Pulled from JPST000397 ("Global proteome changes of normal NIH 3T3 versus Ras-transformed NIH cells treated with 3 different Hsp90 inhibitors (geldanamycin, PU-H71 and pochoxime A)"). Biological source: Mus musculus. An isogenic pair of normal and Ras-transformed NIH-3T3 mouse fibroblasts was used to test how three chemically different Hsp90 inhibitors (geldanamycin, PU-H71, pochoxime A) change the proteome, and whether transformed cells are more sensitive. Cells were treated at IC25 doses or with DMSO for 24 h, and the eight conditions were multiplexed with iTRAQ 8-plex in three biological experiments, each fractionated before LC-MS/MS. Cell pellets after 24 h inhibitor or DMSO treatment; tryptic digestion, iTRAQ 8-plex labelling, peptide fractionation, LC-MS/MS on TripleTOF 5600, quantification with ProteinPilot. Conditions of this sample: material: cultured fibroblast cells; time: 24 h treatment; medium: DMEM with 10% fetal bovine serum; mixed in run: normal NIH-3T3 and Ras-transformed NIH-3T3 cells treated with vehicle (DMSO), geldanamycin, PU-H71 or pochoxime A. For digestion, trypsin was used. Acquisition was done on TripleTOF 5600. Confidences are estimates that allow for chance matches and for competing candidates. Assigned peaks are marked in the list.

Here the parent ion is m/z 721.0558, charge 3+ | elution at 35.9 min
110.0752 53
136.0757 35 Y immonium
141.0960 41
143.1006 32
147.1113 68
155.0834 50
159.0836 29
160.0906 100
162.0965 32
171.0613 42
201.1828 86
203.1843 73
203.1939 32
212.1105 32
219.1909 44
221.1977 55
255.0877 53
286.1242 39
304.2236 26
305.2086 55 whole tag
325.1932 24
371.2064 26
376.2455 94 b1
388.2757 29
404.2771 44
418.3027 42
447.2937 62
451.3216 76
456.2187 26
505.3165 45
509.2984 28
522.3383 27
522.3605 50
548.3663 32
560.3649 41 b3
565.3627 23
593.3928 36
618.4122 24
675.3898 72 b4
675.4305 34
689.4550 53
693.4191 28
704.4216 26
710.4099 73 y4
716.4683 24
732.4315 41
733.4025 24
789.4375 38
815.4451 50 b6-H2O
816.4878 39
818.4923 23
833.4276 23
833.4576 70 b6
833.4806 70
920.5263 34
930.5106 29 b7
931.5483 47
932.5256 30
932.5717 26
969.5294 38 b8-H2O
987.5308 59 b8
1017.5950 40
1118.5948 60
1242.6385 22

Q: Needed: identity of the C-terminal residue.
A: K, lysine.

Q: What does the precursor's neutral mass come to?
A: By the relation M = (m/z − 1.00728) × 3, M is 2160.146 Da.

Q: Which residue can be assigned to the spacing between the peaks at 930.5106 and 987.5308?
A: gap=57.0202; residue=glycine (G); residue mass=57.0215

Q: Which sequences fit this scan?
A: [iTRAQ8plex]-AALDGTPGMIGYGMAK[iTRAQ8plex] (near certain, 99%)

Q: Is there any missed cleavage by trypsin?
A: Zero missed sites.

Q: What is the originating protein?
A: Dihydropteridine reductase (Qdpr, Q8BVI4), residues 136 to 151.

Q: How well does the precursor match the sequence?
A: By calculation the m/z is 721.0584, which means an error of -3.6 ppm.